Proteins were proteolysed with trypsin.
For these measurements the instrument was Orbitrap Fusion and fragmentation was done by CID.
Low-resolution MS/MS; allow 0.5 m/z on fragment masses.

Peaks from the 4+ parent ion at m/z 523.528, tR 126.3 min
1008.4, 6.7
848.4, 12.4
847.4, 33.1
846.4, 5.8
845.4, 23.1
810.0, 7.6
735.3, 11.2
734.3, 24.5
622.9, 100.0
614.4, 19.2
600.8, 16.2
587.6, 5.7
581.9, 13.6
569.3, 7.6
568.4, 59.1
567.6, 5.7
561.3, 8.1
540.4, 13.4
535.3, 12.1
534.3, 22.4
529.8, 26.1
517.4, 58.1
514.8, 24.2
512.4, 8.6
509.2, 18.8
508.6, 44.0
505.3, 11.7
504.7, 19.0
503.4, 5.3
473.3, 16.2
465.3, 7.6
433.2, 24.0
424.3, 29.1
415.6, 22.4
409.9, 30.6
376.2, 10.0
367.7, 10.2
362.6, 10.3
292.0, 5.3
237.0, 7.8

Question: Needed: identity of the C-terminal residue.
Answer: Lysine (K)

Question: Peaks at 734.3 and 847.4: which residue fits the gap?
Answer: The peaks are 113.1 apart, matching leucine or isoleucine (L/I) with residue mass 113.1.

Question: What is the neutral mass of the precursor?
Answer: M = (m/z − 1.00728) × 4 = 2090.083 Da.

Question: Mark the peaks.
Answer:
376.2 y(1)
473.3 y(2)
237.0 y(2)++
465.3 y(6)++
529.8 y(7)++
622.9 y(8)++
734.3 b(5)
367.7 b(5)++
847.4 b(6)
424.3 b(6)++
517.4 b(7)++
581.9 b(8)++
810.0 b(12)++
508.6 b(7)-H2O++
735.3 b(5) 13C
848.4 b(6) 13C

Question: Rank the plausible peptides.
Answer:
1) [TMT6plex]-GFNEGLWEIDNNPK[TMT6plex] (confidence 99%)